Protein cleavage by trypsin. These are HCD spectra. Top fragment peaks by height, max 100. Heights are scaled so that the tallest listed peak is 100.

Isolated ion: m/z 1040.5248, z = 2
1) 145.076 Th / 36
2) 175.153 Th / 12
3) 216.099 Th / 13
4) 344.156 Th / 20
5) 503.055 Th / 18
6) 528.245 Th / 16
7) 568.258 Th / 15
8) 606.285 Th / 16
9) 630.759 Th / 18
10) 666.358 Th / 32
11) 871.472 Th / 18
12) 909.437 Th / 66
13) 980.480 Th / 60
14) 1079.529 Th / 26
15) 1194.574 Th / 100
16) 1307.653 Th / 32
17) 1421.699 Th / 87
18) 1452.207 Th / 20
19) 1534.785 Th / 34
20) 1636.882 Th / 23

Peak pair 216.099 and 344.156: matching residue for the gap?
The residue mass of glutamine (Q) is 128.059, which matches the gap of 128.057.

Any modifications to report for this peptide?
Modifications to report: none.

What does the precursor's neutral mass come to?
2079.035 Da [(m/z − 1.00728) × 2].

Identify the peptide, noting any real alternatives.
TNQTTLNIDVAGADVQTYR
Conf.: very likely, 90%

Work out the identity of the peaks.
b2 = 216.099, b3 = 344.156, b5-H2O = 528.245, y5 = 666.358, y8 = 909.437, y9 = 980.480, y11 = 1194.574, y12 = 1307.653, y13 = 1421.699, y14 = 1534.785

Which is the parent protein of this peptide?
Cell wall anchor protein (AZI87_17050, A0A161PP50, Bdellovibrio bacteriovorus), residues 921 to 939 (not unique: other genes encoding it, 1).

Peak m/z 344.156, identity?
mz=344.156; ion=b3; description=the first 3 residues (TNQ), charge 1+

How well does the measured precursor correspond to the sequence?
From the calculated m/z, 1040.5189, an error of +5.7 ppm follows.

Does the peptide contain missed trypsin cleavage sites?
None.